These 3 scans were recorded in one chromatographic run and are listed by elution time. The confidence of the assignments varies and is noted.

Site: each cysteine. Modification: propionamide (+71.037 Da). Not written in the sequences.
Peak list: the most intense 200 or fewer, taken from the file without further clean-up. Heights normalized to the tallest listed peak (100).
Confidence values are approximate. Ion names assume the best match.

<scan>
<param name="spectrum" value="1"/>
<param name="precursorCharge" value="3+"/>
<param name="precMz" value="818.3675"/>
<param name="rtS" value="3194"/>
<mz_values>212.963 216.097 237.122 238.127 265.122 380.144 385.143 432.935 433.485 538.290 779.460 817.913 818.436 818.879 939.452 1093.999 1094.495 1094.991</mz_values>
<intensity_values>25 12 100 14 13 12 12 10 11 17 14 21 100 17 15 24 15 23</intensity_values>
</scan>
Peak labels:
538.290	y4
779.460	y6
1093.999	y18^2
265.122	b2
380.144	b3
237.122	a2
238.127	a2 13C
1094.495	y18^2 13C
1094.991	y18^2 13C2
Peptide call: TYDATTHFETTCDDIKDIYK selected as M+2
Confidence: 0.60
Not ruled out: another sequence or form [0.40]

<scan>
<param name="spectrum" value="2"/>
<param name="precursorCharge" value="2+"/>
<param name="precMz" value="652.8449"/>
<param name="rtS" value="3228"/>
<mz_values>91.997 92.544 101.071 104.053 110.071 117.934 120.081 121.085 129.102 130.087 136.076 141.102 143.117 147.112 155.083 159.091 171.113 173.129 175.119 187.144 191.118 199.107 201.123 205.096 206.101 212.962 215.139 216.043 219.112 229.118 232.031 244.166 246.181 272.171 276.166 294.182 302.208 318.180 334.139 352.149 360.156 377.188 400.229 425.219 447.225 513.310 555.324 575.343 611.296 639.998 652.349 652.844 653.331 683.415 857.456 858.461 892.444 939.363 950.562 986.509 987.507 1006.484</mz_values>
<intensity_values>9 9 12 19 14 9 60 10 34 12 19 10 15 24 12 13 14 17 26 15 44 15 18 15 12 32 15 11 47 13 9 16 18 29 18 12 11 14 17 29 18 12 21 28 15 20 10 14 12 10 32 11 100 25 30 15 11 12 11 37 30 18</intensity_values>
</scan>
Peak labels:
175.119	y1
272.171	y2
400.229	y3
513.310	y4
683.415	y6
857.456	y7
986.509	y8
219.112	b2
318.180	b3
447.225	b4
191.118	a2
101.071	Q immonium
120.081	F immonium
121.085	F immonium 13C
858.461	y7 13C
987.507	y8 13C
Peptide call: AFVECGILQPR selected as M+1
Confidence: 0.99
Formula: C58H94N16O16S
Intensity explained: 35%
Order not shown by the fragments: A1-F2, G6-I7

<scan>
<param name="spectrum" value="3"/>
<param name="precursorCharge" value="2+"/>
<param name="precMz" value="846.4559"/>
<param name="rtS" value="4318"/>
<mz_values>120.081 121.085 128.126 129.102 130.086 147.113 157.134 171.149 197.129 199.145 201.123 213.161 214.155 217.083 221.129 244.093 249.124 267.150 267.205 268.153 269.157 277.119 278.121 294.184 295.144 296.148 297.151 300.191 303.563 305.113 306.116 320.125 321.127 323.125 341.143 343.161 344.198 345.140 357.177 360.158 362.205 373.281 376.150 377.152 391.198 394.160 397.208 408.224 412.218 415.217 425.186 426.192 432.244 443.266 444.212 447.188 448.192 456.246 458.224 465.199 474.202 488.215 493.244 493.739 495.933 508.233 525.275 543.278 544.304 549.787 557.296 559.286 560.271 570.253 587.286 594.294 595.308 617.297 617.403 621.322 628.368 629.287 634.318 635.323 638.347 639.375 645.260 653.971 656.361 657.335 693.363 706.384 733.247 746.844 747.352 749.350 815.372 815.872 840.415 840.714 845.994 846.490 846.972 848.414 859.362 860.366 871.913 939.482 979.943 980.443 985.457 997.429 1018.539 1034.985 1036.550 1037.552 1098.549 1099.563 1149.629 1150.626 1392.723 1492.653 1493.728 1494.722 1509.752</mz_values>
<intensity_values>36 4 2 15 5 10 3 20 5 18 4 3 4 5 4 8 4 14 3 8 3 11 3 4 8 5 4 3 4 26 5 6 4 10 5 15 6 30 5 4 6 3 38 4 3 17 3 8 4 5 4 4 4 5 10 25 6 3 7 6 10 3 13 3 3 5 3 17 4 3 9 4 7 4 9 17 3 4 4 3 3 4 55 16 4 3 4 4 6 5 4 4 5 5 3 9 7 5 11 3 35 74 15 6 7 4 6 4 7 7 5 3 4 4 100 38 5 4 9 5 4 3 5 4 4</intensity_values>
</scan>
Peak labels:
147.113	y1
362.205	y3
493.244	y4
594.294	y5
693.363	y6
840.415	y7
939.482	y8
1036.550	y9
1149.629	y10
1392.723	y12
199.145	b2
300.191	b3
415.217	b4
543.278	b5
656.361	b6
129.102	y1-H2O
130.086	y1-NH3
344.198	y3-H2O
1018.539	y9-H2O
397.208	b4-H2O
525.275	b5-H2O
638.347	b6-H2O
171.149	a2
628.368	a6
320.125	int(TMS)
345.140	int(TDQ)
357.177	int(DQI)
443.266	int(PVFV)
444.212	int(VTDQ)
458.224	int(TDQI)
120.081	F immonium
121.085	F immonium 13C
1037.552	y9 13C
1150.626	y10 13C
Peptide call: VVTDQIPVFVTMSQK
Confidence: 0.99
Formula: C76H126N18O23S
Error: +0.5 ppm
Intensity explained: 38%
Order not shown by the fragments: S13-Q14

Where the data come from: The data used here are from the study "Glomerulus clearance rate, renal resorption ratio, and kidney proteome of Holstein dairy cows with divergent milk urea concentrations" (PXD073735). The sample analysed here came from Bos taurus. Conditions of this sample: strain: German Holstein; material: kidney cortex and medulla; medium: total mixed ration, 15% crude protein. Digestion was done with trypsin. MS instrument: Q Exactive HF.